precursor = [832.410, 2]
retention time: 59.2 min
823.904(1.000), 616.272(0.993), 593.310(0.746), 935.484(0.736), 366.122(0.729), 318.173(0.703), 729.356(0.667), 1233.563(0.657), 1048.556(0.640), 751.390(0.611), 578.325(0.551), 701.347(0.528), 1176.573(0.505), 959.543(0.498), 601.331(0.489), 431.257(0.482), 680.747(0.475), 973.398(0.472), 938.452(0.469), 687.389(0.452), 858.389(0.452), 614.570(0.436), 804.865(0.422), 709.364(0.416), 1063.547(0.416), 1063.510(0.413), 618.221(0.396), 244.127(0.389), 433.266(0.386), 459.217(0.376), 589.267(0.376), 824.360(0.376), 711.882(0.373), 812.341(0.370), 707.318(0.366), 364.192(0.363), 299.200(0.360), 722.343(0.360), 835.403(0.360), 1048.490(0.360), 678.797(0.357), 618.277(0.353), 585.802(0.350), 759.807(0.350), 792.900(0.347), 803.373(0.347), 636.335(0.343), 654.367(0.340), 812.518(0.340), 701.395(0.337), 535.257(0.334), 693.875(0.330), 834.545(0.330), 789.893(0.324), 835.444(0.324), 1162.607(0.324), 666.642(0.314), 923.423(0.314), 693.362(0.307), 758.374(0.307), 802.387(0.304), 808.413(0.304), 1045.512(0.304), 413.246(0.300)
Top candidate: YDSLHLEDLFIGNK
Reliability: 0.99
Lower-ranked matches: nothing close
Intensity explained: 33%; Cleavages seen: 9 of 13; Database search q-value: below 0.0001; Precursor neutral mass: 1662.805 Da
Annotated peaks: [(244.127, "y2-NH3"), (318.173, "y3"), (366.122, "b3"), (413.246, "y4-H2O"), (431.257, "y4"), (578.325, "y5"), (593.310, "y10(2+)"), (616.272, "b5"), (693.362, "y12(2+)"), (729.356, "b6"), (823.904, "precursor-NH3(2+)"), (858.389, "b7"), (935.484, "y8"), (1048.556, "y9"), (1233.563, "b10")]

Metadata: Digestion of the proteins employed trypsin. Instrument = timsTOF Pro.